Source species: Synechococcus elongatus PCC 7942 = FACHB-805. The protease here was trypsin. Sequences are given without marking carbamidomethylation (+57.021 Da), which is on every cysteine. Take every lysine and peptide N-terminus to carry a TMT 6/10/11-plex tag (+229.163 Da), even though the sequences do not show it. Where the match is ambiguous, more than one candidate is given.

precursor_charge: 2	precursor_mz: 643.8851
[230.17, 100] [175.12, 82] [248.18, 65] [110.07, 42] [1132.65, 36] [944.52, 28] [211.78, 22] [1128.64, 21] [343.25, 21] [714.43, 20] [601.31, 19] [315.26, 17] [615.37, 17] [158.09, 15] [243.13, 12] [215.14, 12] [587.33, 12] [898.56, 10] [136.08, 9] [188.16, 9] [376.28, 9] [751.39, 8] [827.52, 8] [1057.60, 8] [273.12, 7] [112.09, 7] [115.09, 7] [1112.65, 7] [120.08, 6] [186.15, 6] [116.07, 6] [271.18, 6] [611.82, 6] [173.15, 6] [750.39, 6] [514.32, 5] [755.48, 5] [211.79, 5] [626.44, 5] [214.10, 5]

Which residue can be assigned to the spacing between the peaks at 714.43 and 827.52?
The residue mass of leucine or isoleucine (L/I) is 113.08, which matches the gap of 113.09.

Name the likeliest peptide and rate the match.
  LGNTVIAVDR (prob. 0.99)

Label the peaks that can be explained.
y1 at 175.12, y9 at 944.52, b1 at 343.25, b3 at 514.32, b4 at 615.37, b5 at 714.43, b6 at 827.52, b7 at 898.56, b9 at 1112.65, y1-NH3 at 158.09, y2-NH3 at 273.12, a1 at 315.26, imm R-NH3 at 112.09, whole tag at 230.17

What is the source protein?
Formate-dependent phosphoribosylglycinamide formyltransferase (purT, Q31QP9), residues 30 to 39.

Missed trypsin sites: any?
There are none.

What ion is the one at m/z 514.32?
m/z: 514.32 | Ion: b3 | Description: the first 3 residues (LGN), charge 1+

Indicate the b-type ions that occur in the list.
b1, b3, b4, b5, b6, b7 and b9.